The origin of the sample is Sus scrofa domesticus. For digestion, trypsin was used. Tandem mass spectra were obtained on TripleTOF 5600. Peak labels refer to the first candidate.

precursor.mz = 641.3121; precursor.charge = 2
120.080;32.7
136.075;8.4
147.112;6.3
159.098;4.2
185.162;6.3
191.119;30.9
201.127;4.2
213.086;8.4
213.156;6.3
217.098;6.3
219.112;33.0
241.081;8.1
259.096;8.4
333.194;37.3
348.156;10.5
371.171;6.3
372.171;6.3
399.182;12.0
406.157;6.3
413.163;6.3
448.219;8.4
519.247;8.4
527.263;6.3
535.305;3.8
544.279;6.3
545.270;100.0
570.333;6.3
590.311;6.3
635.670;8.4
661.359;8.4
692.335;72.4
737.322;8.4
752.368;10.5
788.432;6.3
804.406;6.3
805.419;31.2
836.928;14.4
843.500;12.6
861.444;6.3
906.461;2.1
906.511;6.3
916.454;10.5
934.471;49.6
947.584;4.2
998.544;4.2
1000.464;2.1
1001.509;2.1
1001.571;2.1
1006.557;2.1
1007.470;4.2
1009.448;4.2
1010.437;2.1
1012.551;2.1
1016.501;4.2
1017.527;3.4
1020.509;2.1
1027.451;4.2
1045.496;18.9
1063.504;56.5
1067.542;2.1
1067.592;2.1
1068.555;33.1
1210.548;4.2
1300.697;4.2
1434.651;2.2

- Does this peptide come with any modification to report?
  No, nothing to report.

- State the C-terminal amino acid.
  It is lysine (K).

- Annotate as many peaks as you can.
    147.112 y1
  333.194 y2
  448.219 y3
  545.270 y4
  692.335 y5
  805.419 y6
  934.471 y7
  1063.504 y8
  219.112 b2
  348.156 b3
  527.263 y4-H2O
  916.454 y7-H2O
  1045.496 y8-H2O
  191.119 a2
  213.086 int. PD
  406.157 int. FEE
  519.247 int. FEEL
  120.080 imm F

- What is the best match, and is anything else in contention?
  #1 AFEELFPDWK - near certain

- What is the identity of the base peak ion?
  m/z 545.270 represents y4, namely the last 4 residues (PDWK), charge 1+.